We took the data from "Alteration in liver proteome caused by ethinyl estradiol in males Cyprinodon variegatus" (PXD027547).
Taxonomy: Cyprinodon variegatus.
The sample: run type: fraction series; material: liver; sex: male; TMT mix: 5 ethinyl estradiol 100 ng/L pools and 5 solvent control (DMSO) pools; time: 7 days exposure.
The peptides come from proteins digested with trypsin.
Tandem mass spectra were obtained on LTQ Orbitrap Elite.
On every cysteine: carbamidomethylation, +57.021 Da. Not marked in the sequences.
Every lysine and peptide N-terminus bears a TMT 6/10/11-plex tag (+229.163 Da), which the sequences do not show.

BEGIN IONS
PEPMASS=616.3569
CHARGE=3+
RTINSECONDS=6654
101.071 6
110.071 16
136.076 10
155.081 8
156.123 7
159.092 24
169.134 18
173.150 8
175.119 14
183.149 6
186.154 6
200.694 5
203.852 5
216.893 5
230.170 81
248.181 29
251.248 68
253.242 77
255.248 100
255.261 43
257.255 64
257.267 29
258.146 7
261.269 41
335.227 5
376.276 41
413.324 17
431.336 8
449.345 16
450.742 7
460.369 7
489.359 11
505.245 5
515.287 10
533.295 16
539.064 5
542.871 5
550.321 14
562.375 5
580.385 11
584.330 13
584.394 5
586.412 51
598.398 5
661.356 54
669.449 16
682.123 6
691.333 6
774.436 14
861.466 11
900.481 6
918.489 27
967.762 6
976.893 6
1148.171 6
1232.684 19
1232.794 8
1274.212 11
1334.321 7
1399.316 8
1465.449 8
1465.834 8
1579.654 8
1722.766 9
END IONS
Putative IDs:
1) MATQLSGPVM(ox)PIK [high]
Mods: oxidation on M10
Formula: C76[13C]8H145N17[15N]2O22S2
Calculated mass: 1846.0462 Da
Error: +1.4 ppm
Matched intensity: 30%
Source protein: 60S ribosomal protein L13 (A0A3Q2DCX1)
Species: Cyprinodon variegatus
Measured neutral mass: 1846.049 Da
Order taken from the database: M1-T3, P8-M10
Fragment annotation: 376.276 -> y1, 489.359 -> y2, 586.412 -> y3, 533.295 -> b3, 661.356 -> b4, 774.436 -> b5, 861.466 -> b6, 918.489 -> b7, 669.449 -> y4-CH4SO, 515.287 -> b3-H2O, 900.481 -> b7-H2O, 258.146 -> internal-LSG, 101.071 -> Imm-Q, 230.170 -> tag ion